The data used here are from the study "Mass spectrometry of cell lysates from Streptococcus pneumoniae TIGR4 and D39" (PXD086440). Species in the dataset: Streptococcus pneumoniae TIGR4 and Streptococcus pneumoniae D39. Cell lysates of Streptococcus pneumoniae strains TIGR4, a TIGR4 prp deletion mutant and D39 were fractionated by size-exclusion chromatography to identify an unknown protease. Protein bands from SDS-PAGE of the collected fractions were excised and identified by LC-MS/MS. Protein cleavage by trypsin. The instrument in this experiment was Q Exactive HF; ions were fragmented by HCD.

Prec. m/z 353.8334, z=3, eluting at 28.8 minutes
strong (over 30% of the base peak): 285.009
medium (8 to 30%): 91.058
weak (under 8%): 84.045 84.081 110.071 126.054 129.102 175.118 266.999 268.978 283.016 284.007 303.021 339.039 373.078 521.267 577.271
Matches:
1) ESNAHPNYK: 60%
Fragment ions: immonium E-H2O (84.045), immonium K-NH3 (84.081), immonium H (110.071), y1-H2O (129.102), y4 (521.267)